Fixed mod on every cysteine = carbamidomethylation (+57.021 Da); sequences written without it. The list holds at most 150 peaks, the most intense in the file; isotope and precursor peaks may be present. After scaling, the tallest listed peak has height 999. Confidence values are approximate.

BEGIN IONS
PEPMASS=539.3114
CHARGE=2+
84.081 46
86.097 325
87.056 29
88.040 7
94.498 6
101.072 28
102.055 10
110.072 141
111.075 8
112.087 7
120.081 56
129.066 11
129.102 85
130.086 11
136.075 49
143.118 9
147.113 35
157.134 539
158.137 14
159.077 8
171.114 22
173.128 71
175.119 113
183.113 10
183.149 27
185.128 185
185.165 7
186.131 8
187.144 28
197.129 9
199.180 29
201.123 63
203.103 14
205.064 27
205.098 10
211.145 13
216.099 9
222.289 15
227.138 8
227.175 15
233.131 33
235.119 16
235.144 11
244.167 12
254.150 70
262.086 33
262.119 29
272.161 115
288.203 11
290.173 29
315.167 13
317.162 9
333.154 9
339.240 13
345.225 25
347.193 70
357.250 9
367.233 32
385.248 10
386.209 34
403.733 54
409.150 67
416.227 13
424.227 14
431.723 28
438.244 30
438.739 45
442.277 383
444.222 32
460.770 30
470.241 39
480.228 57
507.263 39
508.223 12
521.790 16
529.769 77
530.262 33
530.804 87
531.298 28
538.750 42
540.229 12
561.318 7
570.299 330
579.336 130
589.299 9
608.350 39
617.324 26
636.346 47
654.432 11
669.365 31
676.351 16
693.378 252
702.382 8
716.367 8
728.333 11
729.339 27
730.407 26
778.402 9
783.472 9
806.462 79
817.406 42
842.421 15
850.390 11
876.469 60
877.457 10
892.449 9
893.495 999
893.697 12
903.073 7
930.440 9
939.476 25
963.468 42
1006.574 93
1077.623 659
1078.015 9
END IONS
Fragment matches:
893.50: y8
1077.62: precursor
157.13: a2
442.28: y4
86.10: immonium L/I
693.38: y6
185.13: b2
110.07: immonium H
579.34: y5
272.16: b3
175.12: y1
1006.57: y9
806.46: y7
173.13: internal IS-CO
254.15: b3-H2O
347.19: y6++
201.12: internal IS
876.47: y8-NH3
403.73: y7++
636.35: b6
438.74: y8-NH3++
608.35: a6
367.23: b4-H2O
438.24: y8-H2O++
87.06: immonium N
290.17: y5++
345.23: y3
171.11: internal GI
676.35: y6-NH3
235.12: internal HP
158.14: a2 M+1
315.17: internal SLN
244.17: a3
288.20: y2
385.25: b4
183.11: internal IS-H2O
357.25: a4
143.12: internal GI-CO
186.13: b2 M+1
111.08: immonium H M+1
716.37: b7-NH3
112.09: immonium R-NH3
Top hit: AISLNHPGIR
Confidence in the match: confident, 99%
PTMs: none; Elemental formula: C47H80N16O13; Calculated mass: 1076.6091 Da; Precursor error: -0.8 ppm; Bond coverage: 9 of 9; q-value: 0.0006; Precursor neutral mass: 1076.608 Da; Termini: one end was not made by the enzyme

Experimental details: The sample was taken from Arabidopsis thaliana. Protein cleavage by trypsin. MS/MS acquired on Q Exactive HF. Charge deconvolution was applied to those fragments whose charge was readable.